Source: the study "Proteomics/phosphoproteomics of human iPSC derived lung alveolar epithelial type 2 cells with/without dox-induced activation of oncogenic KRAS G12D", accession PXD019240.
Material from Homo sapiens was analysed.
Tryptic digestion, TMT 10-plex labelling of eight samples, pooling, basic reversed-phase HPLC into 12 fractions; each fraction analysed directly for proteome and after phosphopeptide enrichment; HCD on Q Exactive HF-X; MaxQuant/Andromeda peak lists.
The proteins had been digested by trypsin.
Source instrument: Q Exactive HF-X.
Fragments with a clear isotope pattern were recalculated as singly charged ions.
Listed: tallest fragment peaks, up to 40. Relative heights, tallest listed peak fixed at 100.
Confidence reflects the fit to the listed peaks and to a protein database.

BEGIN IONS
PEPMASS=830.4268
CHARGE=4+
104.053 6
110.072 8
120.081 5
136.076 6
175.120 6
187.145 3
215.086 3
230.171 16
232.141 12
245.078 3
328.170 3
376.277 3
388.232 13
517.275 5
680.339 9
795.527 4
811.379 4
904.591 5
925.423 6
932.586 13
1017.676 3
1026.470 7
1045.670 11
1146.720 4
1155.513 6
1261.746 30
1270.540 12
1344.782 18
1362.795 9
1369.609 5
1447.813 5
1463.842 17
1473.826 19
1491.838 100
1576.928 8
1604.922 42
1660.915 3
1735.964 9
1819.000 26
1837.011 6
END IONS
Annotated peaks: 104.053 = immonium M, 110.072 = immonium H, 136.076 = immonium Y, 175.120 = y1, 230.171 = whole tag, 232.141 = y2, 245.078 = int. DE, 388.232 = y4, 517.275 = y5, 680.339 = y6, 795.527 = b3, 811.379 = y7, 904.591 = a4, 925.423 = y8, 932.586 = b4, 1017.676 = a5, 1026.470 = y9, 1045.670 = b5, 1146.720 = b6, 1155.513 = y10, 1261.746 = b7, 1270.540 = y11, 1344.782 = b8-18, 1362.795 = b8, 1369.609 = y12, 1463.842 = a9, 1473.826 = b9-18, 1491.838 = b9, 1576.928 = a10, 1604.922 = b10, 1735.964 = b11, 1819.000 = b12-18, 1837.011 = b12
Top candidate: [TMT6plex]-K[TMT6plex]HAHLTDTEIMTLVDETNMYEGVGR, probability 99%
Monoisotopic mass: 3317.6790 Da | Precursor mass error: -0.3 ppm | Share of listed intensity explained: 95% | Bond coverage: 21 of 24 | From protein: Prefoldin subunit 1 (PFDN1, O60925) | Location: 42-66 | Species: Homo sapiens | Neutral mass: 3317.678 Da